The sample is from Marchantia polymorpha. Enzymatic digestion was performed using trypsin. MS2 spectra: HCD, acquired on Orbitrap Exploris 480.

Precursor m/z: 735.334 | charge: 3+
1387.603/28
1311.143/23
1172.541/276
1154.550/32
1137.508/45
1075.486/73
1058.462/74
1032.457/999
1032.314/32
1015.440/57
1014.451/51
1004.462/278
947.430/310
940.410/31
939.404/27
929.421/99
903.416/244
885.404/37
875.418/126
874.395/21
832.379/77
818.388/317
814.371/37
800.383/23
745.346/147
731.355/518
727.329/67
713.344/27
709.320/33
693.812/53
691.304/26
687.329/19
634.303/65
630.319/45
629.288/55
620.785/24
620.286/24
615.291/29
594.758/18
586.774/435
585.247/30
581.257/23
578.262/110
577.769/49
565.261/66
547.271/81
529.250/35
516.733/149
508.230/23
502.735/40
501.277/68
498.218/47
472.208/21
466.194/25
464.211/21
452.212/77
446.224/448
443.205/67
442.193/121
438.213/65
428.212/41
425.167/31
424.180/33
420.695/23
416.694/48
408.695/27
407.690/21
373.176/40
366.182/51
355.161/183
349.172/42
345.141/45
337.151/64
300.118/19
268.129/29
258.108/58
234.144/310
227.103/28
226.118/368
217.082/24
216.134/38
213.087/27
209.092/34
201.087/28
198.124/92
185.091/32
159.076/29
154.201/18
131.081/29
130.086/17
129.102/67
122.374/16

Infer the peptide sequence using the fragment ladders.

In neutral form, the 3+ precursor at m/z 735.334 has a mass of 2202.980 Da.

Here is the y series, read from the C-terminus and starting from water plus a proton (19.018):
y2 234.144: +215.126 = maybe K + S; order not shown
y3 349.172: +115.028 = D
y4 446.224: +97.052 = P
y5 547.271: +101.047 = T
y6 634.303: +87.032 = S
y7 731.355: +97.052 = P
y8 818.388: +87.033 = S
y9 947.430: +129.042 = E
y10 1075.486: +128.056 = Q
y11 1172.541: +97.055 = P
Interval from the last y ion to the full peptide (MH+): 1031.45 = residues not identified by this step

b series, N-terminal residue first, counted from a proton (1.007):
b(n) 501.277: +500.270 = residues not identified by this step
b(n) 630.319: +129.042 = E
b(n) 745.346: +115.027 = D
b(n) 832.379: +87.033 = S
b(n) 903.416: +71.037 = A
b(n) 1032.457: +129.041 = E

That gives [500.270 Da]EDSAEPQESPSTPD[215.126 Da]; these steps do not settle the rest.

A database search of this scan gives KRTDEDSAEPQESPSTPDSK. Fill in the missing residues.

500.270 Da is KRTD, whose residues add up to 500.271.
215.126 Da is SK, whose residues add up to 215.127.
Whole peptide: calculated 2202.988 Da, measured 2202.980.

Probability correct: 0.99
Fragment assignments:
- 234.14: y2
- 349.17: y3
- 446.22: y4
- 547.27: y5
- 634.30: y6
- 731.36: y7
- 366.18: y7++
- 818.39: y8
- 947.43: y9
- 1075.49: y10
- 1172.54: y11
- 586.77: y11++
- 501.28: b4
- 630.32: b5
- 745.35: b6
- 373.18: b6++
- 832.38: b7
- 416.69: b7++
- 903.42: b8
- 452.21: b8++
- 1032.46: b9
- 516.73: b9++
- 565.26: b10++
- 629.29: b11++
- 693.81: b12++
- 129.10: y1-H2O
- 130.09: y1-NH3
- 216.13: y2-H2O
- 428.21: y4-H2O
- 713.34: y7-H2O
- 800.38: y8-H2O
- 929.42: y9-H2O
- 1058.46: y10-NH3
- 577.77: y11-H2O++
- 578.26: y11-NH3++
- 727.33: b6-H2O
- 814.37: b7-H2O
- 407.69: b7-H2O++
- 885.40: b8-H2O
- 443.21: b8-H2O++
- 1014.45: b9-H2O
- 1015.44: b9-NH3
- 620.29: b11-H2O++
- 875.42: a8
- 1004.46: a9
- 131.08: int SA-CO
- 159.08: int SA
- 185.09: int SP
- 198.12: int PQ-CO
- 201.09: int AE
- 209.09: int EP-H2O
- 213.09: int PD
- 217.08: int TD
- 226.12: int PQ
- 227.10: int EP
- 258.11: int QE
- 300.12: int PDS
- 337.15: int EPQ-H2O
- 345.14: int QES
- 355.16: int EPQ
- 442.19: int PQES
- 498.22: int PSTPD
- 585.25: int PSTPDS
- 620.79: b11-H2O++ M+1